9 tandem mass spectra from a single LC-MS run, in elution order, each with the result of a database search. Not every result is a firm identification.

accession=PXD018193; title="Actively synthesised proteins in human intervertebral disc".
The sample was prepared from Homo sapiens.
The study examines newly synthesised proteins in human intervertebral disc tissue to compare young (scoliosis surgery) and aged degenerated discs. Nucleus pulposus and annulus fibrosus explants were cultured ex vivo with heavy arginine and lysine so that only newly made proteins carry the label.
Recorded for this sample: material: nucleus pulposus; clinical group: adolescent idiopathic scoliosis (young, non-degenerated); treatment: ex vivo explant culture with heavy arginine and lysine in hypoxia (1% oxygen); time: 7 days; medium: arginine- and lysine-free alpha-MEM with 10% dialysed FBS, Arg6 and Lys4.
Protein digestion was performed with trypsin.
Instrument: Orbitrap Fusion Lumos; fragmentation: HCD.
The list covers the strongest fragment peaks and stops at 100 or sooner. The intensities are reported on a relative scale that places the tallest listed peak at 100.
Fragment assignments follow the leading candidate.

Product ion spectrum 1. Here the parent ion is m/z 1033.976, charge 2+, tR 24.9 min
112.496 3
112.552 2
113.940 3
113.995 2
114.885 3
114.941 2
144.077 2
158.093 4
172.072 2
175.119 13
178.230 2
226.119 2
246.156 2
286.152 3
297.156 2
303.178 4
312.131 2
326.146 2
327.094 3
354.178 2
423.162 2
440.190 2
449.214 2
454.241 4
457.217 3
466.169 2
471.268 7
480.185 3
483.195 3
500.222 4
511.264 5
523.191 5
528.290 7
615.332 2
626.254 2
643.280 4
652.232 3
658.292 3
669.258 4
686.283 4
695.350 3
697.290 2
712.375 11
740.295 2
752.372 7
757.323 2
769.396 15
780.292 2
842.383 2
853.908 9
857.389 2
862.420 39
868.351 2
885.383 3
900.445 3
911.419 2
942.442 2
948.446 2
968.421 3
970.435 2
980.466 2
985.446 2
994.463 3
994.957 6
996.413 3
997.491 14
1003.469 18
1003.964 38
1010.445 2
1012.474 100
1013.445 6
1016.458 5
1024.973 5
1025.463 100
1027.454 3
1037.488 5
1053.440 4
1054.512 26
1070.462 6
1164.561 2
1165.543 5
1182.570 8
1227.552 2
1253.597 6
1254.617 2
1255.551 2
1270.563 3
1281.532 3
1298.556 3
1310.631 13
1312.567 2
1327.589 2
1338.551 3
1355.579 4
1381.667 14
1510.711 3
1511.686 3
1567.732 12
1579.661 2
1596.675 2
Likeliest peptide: not identified

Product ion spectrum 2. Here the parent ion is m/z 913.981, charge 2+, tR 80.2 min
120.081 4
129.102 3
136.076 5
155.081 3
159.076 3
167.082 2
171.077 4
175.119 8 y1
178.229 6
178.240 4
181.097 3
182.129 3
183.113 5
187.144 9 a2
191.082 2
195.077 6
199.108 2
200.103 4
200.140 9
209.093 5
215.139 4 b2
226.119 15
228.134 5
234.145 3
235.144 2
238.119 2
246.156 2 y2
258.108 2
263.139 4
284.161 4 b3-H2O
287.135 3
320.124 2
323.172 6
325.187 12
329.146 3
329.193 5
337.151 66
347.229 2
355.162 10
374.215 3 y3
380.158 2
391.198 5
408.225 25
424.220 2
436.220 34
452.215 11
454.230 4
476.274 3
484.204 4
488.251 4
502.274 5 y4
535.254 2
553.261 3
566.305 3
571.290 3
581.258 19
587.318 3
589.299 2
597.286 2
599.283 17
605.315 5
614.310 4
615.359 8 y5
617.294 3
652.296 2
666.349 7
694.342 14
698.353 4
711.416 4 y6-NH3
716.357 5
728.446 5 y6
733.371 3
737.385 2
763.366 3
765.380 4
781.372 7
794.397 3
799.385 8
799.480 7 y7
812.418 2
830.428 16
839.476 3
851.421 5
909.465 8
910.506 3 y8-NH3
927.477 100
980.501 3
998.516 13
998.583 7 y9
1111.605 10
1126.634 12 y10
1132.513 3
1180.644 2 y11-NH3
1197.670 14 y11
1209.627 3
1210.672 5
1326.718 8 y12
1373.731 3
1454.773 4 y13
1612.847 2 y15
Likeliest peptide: TISAQEAQAQAILQQAR (0.90)
Monoisotopic mass: 1825.9646 Da
Species: Homo sapiens
Peptide ends: one end was not made by the enzyme

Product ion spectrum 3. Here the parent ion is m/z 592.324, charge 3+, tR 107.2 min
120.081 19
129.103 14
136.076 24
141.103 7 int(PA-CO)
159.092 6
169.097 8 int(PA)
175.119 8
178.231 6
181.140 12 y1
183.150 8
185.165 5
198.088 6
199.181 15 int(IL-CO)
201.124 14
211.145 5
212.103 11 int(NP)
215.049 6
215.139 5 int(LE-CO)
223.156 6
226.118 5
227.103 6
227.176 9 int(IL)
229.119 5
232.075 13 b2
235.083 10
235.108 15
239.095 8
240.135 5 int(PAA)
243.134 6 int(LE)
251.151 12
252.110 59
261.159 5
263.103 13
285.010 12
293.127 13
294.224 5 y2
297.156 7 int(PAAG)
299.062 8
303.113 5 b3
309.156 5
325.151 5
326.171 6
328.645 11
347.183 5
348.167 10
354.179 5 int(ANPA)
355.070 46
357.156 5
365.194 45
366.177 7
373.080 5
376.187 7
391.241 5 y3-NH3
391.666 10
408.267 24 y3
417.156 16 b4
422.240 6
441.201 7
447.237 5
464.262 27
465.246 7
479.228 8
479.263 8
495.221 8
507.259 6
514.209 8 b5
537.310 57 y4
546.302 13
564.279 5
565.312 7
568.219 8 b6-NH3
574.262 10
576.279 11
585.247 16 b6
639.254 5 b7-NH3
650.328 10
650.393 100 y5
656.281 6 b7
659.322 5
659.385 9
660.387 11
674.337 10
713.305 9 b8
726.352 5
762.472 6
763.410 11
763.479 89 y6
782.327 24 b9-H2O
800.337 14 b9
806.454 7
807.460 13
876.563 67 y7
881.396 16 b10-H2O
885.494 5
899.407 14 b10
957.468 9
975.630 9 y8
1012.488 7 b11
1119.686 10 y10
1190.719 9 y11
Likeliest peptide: AC[+57.0215]ANPAAGSVILLENLR[+6.0201] (0.99)
Monoisotopic mass: 1773.9503 Da
Species: Homo sapiens

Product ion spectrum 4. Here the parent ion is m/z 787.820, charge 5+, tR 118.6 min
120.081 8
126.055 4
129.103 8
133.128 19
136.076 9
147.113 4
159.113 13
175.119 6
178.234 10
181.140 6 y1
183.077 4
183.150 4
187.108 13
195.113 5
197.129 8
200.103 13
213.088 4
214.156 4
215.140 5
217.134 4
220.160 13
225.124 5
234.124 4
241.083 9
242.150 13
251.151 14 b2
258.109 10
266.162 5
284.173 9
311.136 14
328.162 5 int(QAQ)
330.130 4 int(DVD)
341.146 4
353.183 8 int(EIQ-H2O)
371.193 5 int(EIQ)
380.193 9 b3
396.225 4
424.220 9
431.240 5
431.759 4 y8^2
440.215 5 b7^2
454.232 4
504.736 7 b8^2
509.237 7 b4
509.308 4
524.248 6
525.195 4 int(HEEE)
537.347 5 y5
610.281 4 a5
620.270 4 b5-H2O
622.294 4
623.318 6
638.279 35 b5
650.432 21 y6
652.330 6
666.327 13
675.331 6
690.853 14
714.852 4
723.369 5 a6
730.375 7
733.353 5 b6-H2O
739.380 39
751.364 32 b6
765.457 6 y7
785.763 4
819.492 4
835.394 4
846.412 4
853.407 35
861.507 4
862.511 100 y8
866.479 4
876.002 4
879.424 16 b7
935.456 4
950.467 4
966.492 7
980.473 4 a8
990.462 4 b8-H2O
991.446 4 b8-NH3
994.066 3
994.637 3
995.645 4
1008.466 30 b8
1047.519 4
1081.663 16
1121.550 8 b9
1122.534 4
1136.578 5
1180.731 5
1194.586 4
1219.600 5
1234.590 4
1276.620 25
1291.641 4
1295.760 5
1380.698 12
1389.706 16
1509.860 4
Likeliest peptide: LHEEEIQELQAQIQEQHVQIDVDVSK[+6.0201]PDLTAALR[+6.0201] (0.90)
Monoisotopic mass: 3934.0475 Da
Species: Homo sapiens

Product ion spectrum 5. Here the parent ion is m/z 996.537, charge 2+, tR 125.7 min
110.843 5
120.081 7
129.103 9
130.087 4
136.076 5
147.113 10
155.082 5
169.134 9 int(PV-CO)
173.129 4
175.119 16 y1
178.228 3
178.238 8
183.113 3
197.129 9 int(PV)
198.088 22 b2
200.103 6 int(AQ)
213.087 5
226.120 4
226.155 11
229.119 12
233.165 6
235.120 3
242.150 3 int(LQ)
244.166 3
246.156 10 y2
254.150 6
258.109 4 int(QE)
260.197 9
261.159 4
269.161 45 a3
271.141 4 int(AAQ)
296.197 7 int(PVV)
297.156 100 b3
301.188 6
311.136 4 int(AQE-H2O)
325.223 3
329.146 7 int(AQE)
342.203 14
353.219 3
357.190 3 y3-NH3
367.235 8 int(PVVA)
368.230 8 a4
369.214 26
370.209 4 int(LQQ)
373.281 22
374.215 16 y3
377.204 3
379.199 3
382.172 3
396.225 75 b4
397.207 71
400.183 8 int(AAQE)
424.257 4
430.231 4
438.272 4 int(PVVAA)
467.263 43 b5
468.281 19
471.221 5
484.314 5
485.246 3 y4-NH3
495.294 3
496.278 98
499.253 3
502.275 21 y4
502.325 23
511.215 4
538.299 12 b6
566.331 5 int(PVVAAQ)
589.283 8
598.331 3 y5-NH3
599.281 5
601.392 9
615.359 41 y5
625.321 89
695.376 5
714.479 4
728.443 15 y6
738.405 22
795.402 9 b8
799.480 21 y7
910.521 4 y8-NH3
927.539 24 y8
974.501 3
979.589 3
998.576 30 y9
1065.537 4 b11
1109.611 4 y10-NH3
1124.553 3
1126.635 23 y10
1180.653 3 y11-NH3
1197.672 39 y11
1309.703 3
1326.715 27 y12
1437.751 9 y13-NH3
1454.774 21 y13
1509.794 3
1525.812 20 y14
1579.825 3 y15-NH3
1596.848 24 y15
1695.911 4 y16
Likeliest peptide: [+43.0058]-GPVVAAQEAQAQAILQQAR (0.90)
Monoisotopic mass: 1991.0548 Da
Species: Homo sapiens

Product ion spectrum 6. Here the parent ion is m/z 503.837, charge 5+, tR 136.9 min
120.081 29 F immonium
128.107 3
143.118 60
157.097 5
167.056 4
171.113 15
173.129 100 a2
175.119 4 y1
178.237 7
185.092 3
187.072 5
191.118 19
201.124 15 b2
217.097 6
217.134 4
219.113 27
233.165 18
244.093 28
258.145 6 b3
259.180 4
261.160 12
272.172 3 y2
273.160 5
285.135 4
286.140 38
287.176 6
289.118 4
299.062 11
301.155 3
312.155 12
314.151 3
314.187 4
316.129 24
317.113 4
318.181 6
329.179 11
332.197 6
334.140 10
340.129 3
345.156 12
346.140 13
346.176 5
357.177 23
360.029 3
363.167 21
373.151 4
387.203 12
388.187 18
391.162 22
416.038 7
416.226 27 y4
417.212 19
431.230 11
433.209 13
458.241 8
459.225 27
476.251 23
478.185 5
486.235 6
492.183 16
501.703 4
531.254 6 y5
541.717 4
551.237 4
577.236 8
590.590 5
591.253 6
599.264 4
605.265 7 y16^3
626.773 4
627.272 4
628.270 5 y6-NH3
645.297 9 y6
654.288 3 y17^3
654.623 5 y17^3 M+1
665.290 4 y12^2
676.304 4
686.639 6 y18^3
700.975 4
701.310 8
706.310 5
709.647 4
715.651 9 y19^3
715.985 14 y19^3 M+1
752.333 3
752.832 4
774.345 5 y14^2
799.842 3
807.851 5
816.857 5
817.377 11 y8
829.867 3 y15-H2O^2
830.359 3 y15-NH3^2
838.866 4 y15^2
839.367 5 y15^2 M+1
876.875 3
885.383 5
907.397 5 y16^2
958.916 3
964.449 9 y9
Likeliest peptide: SLGISPFHEFAEVVFTANDSGPR and a calcium ion in place of two protons (+37.947 Da), position not fixed by the fragments (0.90)
Species: Bos taurus

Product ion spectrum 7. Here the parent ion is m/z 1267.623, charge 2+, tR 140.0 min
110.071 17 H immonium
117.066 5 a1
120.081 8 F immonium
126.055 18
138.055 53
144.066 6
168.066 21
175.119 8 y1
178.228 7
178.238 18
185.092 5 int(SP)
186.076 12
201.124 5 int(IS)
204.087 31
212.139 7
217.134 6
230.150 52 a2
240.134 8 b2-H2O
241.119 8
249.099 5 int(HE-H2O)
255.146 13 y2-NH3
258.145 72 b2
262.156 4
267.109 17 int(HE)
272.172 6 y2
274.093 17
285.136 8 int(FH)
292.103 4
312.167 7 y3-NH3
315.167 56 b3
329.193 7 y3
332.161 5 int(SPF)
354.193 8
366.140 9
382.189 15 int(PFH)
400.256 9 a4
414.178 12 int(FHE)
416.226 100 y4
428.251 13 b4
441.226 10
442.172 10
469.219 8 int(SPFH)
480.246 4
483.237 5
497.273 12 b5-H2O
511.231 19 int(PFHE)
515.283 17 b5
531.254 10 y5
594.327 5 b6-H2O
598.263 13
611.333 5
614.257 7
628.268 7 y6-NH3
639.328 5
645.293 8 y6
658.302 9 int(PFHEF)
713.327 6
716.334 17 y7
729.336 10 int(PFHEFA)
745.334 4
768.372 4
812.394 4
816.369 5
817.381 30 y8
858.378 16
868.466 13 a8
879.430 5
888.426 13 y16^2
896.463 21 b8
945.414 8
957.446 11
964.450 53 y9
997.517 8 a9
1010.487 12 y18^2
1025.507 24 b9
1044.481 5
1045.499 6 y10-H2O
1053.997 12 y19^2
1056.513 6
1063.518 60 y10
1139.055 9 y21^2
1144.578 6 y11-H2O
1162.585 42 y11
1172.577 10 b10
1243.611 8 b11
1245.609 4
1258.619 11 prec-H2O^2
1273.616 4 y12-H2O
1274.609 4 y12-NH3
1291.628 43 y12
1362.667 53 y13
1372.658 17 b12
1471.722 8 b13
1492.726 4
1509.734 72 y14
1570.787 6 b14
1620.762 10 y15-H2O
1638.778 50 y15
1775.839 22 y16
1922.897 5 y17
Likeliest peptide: [+57.0215]-SLGISPFHEFAEVVFTANDSGPR (0.70)

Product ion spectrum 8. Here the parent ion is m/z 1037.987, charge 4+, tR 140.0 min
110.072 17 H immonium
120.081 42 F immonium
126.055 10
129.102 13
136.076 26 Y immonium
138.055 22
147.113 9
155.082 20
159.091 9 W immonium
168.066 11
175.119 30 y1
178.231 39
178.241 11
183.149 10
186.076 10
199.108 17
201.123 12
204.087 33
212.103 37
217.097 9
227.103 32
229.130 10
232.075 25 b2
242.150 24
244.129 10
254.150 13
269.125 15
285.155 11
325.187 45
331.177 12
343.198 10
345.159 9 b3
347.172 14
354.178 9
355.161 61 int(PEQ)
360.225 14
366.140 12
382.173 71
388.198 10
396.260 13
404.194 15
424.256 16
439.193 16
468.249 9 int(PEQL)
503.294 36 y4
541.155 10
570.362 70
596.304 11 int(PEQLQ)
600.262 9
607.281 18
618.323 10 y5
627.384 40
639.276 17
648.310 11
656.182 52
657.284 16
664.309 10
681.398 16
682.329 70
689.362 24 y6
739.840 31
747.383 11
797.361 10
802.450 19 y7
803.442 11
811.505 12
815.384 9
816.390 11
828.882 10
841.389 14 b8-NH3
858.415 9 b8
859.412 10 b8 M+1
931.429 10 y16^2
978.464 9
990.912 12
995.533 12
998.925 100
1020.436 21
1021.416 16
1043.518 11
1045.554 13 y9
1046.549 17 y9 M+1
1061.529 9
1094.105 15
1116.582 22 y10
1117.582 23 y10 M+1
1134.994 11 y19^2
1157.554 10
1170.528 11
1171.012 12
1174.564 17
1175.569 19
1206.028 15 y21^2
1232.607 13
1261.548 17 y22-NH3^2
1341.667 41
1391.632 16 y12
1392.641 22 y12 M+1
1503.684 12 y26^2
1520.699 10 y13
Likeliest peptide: AC[+57.0215]LQNSAIIATPEQLQAAYEDGFHQ[+0.9840]C[+57.0215]DAGWLADQTVR (0.60)

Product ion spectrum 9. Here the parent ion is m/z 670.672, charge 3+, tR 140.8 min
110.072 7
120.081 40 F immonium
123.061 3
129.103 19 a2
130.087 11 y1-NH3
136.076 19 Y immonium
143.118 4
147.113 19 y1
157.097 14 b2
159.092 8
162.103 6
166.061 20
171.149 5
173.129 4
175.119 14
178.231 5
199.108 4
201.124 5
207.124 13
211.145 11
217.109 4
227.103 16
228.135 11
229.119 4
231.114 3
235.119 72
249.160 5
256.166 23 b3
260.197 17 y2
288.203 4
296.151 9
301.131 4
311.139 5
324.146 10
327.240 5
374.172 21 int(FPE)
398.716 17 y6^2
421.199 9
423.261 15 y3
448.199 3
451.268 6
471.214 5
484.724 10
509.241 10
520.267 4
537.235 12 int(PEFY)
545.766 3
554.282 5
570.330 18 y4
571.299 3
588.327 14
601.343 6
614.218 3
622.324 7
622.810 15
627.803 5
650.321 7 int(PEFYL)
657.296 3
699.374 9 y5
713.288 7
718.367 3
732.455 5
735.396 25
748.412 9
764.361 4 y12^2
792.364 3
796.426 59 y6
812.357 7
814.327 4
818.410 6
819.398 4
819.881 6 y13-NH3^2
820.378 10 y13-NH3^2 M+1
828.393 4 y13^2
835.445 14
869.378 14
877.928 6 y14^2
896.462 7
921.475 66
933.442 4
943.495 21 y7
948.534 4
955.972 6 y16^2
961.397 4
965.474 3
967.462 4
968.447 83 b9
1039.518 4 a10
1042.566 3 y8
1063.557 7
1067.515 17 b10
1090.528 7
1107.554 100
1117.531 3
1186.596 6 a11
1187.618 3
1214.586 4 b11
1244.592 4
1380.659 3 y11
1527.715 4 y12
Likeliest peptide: VGVVQFSNDVFPEFYLK plus a sodium ion in place of a proton (+21.982 Da), site not determined (0.90)
Species: Homo sapiens